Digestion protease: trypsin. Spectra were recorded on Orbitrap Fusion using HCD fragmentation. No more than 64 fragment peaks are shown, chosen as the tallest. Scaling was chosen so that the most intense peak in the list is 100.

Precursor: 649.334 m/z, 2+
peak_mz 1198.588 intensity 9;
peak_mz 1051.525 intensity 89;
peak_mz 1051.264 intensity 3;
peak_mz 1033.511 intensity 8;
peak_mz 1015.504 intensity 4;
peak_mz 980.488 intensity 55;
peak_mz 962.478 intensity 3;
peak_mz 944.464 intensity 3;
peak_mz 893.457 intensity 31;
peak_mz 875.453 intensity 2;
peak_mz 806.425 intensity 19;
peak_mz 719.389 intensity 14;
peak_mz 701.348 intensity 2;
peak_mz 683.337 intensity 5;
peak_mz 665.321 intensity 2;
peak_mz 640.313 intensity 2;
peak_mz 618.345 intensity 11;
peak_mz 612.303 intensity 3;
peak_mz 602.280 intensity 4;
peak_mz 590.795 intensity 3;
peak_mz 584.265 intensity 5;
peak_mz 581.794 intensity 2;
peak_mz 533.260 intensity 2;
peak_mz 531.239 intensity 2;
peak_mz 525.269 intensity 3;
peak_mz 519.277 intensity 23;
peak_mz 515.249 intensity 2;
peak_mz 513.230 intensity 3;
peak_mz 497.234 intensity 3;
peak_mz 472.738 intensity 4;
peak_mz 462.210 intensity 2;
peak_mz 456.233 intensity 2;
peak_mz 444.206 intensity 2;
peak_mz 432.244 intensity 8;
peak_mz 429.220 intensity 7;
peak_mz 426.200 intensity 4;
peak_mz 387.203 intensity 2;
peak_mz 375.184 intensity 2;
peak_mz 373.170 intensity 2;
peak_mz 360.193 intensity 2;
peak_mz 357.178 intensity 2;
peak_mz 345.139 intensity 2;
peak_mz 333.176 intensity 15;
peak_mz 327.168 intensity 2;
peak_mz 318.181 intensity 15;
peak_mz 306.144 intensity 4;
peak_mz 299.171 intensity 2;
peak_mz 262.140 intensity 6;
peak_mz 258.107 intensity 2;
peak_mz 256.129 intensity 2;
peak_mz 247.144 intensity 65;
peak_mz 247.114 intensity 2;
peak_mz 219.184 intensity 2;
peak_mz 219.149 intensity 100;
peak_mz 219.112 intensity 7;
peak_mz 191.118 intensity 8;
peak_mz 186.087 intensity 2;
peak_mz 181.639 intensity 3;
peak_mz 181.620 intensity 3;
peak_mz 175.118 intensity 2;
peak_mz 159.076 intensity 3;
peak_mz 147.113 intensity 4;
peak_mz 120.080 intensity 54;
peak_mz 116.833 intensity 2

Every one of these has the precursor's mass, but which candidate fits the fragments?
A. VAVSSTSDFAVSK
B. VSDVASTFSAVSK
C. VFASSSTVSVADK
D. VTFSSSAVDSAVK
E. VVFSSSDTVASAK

C, sequence VFASSSTVSVADK. b and y ion matches: 2 for A, 2 for B, 14 for C, 4 for D and 2 for E.

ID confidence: confident
Ions assigned:
y1: 147.11
y2: 262.14
y3: 333.18
y4: 432.24
y5: 519.28
y6: 618.35
y7: 719.39
y8: 806.43
y9: 893.46
y10: 980.49
y11: 1051.53
y12: 1198.59
b2: 247.14
b3: 318.18
y9-18: 875.45
y10-18: 962.48
y11-18: 1033.51
y12-18(2+): 590.80
b4-18: 387.20
a2: 219.15
int AS: 159.08
int FA-28: 191.12
int FA: 219.11
int FAS: 306.14
int SVAD: 373.17
int SSTV: 375.18
imm(F): 120.08